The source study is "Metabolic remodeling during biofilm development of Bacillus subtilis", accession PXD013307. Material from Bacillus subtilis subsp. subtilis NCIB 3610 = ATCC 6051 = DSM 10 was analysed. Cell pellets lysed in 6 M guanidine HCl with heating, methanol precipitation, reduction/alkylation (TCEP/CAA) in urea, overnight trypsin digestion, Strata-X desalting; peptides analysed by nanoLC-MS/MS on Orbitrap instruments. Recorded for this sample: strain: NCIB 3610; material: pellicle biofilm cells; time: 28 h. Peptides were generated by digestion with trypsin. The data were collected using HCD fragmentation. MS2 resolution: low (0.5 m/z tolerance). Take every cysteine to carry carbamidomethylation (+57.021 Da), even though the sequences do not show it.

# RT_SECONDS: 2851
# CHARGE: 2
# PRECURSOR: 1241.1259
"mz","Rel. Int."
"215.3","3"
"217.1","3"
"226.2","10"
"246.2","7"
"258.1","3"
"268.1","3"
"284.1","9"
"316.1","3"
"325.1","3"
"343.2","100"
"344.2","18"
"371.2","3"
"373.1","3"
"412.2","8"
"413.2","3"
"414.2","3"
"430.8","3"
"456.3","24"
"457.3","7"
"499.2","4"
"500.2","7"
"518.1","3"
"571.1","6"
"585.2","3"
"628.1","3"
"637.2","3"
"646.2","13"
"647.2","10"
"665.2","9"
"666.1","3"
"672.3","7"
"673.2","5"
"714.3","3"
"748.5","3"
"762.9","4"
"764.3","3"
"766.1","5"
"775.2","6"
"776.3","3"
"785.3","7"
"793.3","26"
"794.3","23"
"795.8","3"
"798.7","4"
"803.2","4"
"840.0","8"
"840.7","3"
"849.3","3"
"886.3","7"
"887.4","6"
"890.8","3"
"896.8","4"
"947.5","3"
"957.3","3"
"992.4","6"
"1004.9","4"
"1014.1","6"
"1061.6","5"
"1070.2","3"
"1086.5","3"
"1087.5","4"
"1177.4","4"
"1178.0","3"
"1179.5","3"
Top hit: KPGESFFPTSTTDEATLTDIPVK
Chance of being right: 0.99
Competing matches: -
Formula: C111H173N25O39
Mass error: +2.0 ppm
Cleavages seen: 14 of 22
Source protein: CdaA regulatory protein CdaR (cdaR, O34659)
Protein's organism: Bacillus subtilis
Observed mass: 2480.237 Da
Annotated peaks:
226.2 b2
246.2 y2
325.1 y3-H2O
343.2 y3
412.2 b4
413.2 b4 M+1
456.3 y4
457.3 y4 M+1
499.2 b5
571.1 y5
628.1 b6-H2O
646.2 b6
672.3 y6
775.2 b7-H2O
785.3 y7
793.3 b7
886.3 y8
1061.6 b10-NH3
1086.5 y10
1179.5 b11